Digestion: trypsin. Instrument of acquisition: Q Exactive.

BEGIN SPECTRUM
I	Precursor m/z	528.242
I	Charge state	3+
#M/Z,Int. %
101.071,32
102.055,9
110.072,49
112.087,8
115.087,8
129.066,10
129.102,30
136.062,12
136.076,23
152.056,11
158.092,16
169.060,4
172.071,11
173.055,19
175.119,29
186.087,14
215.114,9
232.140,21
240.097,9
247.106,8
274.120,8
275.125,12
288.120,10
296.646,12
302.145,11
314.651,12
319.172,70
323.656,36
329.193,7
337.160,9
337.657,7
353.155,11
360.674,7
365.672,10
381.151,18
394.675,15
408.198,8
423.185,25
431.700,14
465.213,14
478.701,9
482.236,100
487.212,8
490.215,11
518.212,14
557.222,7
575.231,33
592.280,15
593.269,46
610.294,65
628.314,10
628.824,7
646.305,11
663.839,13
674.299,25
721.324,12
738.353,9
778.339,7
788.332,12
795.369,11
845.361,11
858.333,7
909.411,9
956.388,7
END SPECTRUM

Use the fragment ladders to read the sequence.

At charge 3+, a precursor m/z of 528.242 gives a neutral mass of 1581.704 Da.

y ladder from the C-terminus, baseline water + proton = 19.018:
y1 175.119: +156.101 = R
y2 232.140: +57.021 = G
y3 319.172: +87.032 = S
y4 482.236: +163.064 = Y
y5 610.294: +128.058 = Q
y6 738.353: +128.059 = Q
y7 795.369: +57.016 = G
y8 909.411: +114.042 = N
Last y -> MH+ (whole peptide): 673.30 = a gap that this step does not resolve

b ladder from the N-terminus, baseline proton = 1.007:
b2 173.055: +172.048 = a gap that fits D + G (order open)
b4 381.151: +208.096 = a gap that fits A + H (order open)
b5 518.212: +137.061 = H
b6 575.231: +57.019 = G
b7 674.299: +99.068 = V
b8 788.332: +114.033 = N
b9 845.361: +57.029 = G

These steps get as far as [172.048][208.096]HGVNGQQYSGR, leaving the gaps open.

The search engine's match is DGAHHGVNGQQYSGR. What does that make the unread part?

Gap 172.048 -> DG (172.048)
Gap 208.096 -> AH (208.096)
Peptide mass: 1581.703 Da (calculated).

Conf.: almost certain
Assignments: imm Q (101.071); imm H (110.072); imm R-NH3 (112.087); int. GA (129.066); imm Y (136.076); y1-NH3 (158.092); int. NG (172.071); b2 (173.055); y1 (175.119); int. GQ (186.087); y2-NH3 (215.114); y2 (232.140); int. HH (275.125); b6^2+ (288.120); y5-H2O^2+ (296.646); y3-NH3 (302.145); y3 (319.172); b7^2+ (337.657); a4 (353.155); y6-H2O^2+ (360.674); b4 (381.151); b8^2+ (394.675); int. HGVN (408.198); b9^2+ (423.185); y4-NH3 (465.213); b10-NH3^2+ (478.701); y4 (482.236); b10^2+ (487.212); a5 (490.215); b5 (518.212); b6-H2O (557.222); b6 (575.231); y5-H2O (592.280); y5-NH3 (593.269); y5 (610.294); a7 (646.305); b7 (674.299); y6-NH3 (721.324); y6 (738.353); y7-NH3 (778.339); b8 (788.332); y7 (795.369); b9 (845.361); y8 (909.411); b10-NH3 (956.388)